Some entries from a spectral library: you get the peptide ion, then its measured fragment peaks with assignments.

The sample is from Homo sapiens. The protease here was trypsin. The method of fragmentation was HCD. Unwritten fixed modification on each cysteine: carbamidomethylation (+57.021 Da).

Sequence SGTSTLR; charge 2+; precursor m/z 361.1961
60.045 31 a1
70.066 26
72.045 16
74.061 45 T immonium
84.045 29
84.082 19
86.097 100 L/I immonium
102.056 10
112.051 22
112.088 11 R-NH3 immonium
116.071 11
117.066 52 a2
120.082 12
127.051 11 b2-H2O
129.103 20
143.119 12
145.062 25 b2
147.113 21
152.057 47
155.081 12
158.093 16 y1-NH3
161.092 15
173.093 26
175.120 89 y1
197.130 50 internal TL-H2O
200.104 21
201.088 29
215.140 14 internal TL
228.099 14 b3-H2O
234.146 11
262.152 11
308.675 51 y6-H2O++
320.677 11
326.146 14
363.198 55
389.252 15 y3
476.283 79 y4
477.212 16
478.217 23
577.333 24 y5
Reliability: 95%

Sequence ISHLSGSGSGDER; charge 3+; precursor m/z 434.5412
101.072 5
110.072 14 H immonium
112.051 5
112.088 5 R-NH3 immonium
117.066 5
129.103 14
130.087 7
145.061 7
147.113 15
152.057 7
169.134 7
171.077 5
173.129 6 a2
175.119 14 y1
197.129 9
215.139 4
225.099 8
226.119 10
301.630 5 y6-H2O++
304.162 34 y2
320.173 4 b3-H2O
338.183 10 b3
345.214 14
376.702 12
385.214 100
403.195 9
408.190 4
416.218 4
419.188 5 y3
425.215 10 internal SHLS
476.211 16 y4
544.311 15
563.242 8 y5
620.265 7 y6
625.269 5
653.329 7
654.350 4
655.343 7
672.369 14
769.422 13
Reliability: 99%